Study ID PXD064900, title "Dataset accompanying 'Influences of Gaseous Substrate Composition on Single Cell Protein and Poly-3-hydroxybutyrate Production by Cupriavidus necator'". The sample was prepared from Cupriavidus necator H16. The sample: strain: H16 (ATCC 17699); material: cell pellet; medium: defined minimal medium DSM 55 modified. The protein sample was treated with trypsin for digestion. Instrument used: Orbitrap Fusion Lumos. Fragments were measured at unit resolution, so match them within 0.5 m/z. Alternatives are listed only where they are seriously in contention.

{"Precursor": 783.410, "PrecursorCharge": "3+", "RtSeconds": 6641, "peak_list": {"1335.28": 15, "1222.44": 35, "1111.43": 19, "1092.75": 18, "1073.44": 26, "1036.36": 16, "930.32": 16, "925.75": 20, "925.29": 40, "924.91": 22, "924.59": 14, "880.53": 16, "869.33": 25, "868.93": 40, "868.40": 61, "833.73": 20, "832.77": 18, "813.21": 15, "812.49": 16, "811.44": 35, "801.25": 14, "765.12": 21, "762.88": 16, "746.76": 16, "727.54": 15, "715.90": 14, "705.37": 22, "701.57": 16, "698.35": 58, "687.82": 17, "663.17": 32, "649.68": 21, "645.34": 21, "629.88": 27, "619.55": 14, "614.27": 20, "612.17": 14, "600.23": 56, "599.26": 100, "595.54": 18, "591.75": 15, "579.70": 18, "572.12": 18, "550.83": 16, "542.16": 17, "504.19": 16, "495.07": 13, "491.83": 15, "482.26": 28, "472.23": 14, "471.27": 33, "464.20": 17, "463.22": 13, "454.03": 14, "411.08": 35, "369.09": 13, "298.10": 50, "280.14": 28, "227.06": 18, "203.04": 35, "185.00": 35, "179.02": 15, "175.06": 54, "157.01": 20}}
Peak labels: 599.26 (y6) | 868.40 (y16(2+)) | 698.35 (y7) | 175.06 (y1) | 925.29 (y17(2+)) | 185.00 (b2-18) | 811.44 (y8) | 203.04 (b2) | 471.27 (y4) | 482.26 (b5-18) | 1073.44 (y20(2+)) | 157.01 (y1-18) | 832.77 (y15(2+)) | 542.16 (y5) | 812.49 (y8+i) | 924.59 (y9) | 369.09 (b4-18)
Candidates, best first:
* TTPSIIAYM[+15.9949]EDGEILVGAPAKR (0.99)
Modifications: oxidation on M9
Calculated mass: 2347.2093 Da
Share of listed intensity explained: 38%
Cleavages seen: 11 of 21
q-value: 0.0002
Protein: Chaperone protein DnaK (dnaK, Q0K757)
Position in protein: 35-56
Taxon: Cupriavidus necator
Stretches of unproven order: P3-I5, Y8-E13, P19-K21